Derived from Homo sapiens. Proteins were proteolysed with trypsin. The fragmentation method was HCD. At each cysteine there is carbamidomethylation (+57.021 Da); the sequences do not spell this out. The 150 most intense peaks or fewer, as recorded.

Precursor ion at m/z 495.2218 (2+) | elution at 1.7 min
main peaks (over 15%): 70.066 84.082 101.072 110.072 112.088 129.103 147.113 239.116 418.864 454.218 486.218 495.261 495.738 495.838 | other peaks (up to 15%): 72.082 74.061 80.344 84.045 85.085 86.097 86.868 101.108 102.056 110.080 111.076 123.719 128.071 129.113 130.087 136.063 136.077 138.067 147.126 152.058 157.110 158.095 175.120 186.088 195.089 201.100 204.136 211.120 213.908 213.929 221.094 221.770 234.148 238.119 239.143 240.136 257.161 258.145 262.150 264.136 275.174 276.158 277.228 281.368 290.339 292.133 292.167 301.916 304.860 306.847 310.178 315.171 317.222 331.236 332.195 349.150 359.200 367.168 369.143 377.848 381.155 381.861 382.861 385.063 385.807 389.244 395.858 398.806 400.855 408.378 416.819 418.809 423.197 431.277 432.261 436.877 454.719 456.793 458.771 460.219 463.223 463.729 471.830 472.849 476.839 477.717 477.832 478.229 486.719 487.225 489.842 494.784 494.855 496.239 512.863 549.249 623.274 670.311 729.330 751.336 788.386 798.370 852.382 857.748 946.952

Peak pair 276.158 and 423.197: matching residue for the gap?
The difference is 147.039, which corresponds to methionine (M) with oxidation, residue mass 147.035.

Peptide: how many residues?
Length: 8 residues.

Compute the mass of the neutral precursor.
Evaluating 2 × (m/z − 1.00728) gives 988.429 Da.

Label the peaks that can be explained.
imm(T) 74.061, imm(E-H2O) 84.045, imm(K-NH3) 84.082, imm(K-NH3) 13C 85.085, imm(Q) 101.072, imm(K) 101.108, imm(E) 102.056, imm(H) 110.072, imm(H) 13C 111.076, y1-H2O 129.103, y1-NH3 130.087, y1 147.113, a2 211.120, b2 239.116, y2-H2O 258.145, y2 276.158, y3 423.197, precursor-CH4SO++ 463.223, precursor-CH4SO++ 13C 463.729, precursor-H2O++ 486.218, precursor-H2O++ 13C 486.719, precursor-H2O++ 13C2 487.225, b5-H2O 549.249, y5 623.274, y6 751.336, y7-CH4SO 788.386, y7 852.382

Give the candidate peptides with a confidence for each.
1. HTQEAM(ox)EK | almost certain, 99%

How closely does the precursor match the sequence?
Calculated m/z 495.2215 implies an error of +0.7 ppm.

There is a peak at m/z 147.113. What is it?
That's y1 at m/z 147.113, in other words the last residue (K), charge 1+.

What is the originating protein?
Proto-oncogene vav (VAV1, P15498), residues 346 to 353.

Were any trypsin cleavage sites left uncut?
Zero.